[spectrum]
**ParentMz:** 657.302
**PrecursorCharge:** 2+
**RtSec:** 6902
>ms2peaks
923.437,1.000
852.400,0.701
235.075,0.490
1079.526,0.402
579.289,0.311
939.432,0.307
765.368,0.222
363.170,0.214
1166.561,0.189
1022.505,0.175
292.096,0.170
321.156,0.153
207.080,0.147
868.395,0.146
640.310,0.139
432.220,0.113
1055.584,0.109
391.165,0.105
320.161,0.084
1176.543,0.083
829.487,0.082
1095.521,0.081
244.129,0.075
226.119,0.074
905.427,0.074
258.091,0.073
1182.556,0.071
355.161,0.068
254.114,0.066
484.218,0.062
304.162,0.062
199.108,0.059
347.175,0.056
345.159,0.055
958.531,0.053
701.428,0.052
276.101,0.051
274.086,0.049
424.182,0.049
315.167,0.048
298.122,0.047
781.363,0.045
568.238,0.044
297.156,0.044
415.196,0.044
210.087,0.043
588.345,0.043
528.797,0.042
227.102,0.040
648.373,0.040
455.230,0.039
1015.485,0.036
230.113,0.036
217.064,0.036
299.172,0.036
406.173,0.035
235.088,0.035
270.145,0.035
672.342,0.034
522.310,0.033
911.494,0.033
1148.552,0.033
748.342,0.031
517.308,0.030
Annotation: 207.080 [a2], 217.064 [b2-H2O], 226.119 [SGV-H2O internal], 235.075 [b2], 244.129 [SGV internal], 274.086 [b3-H2O], 292.096 [b3], 304.162 [y2], 315.167 [SGVA internal], 363.170 [a4], 391.165 [b4], 415.196 [y3-NH3], 432.220 [y3], 579.289 [y4], 748.342 [y5-NH3], 765.368 [y5], 852.400 [y6], 905.427 [y7-H2O], 923.437 [y7], 1022.505 [y8], 1079.526 [y9], 1148.552 [y10-H2O], 1166.561 [y10]
Proposed peptide: M(ox)SGVASWFQER
Reliability: secure
Mods: oxidation on M1; Formula: C57H84N16O18S; Calculated mass: 1312.5870 Da; Backbone bonds with an ion: 9 of 10; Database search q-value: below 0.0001; From protein: Cytochrome bc complex cytochrome b subunit (petB, Q9F721); Location: 72-82; Protein's organism: Chlorobaculum tepidum

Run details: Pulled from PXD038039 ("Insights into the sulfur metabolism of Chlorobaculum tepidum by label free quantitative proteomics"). Material from Chlorobaculum tepidum TLS was analysed. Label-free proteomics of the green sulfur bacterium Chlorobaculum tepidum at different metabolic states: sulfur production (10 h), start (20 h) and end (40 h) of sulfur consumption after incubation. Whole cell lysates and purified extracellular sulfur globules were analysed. The sample: material: whole cell lysate; time: 40 hours post incubation. Protease for the digest: trypsin. MS2 fragmentation method: HCD.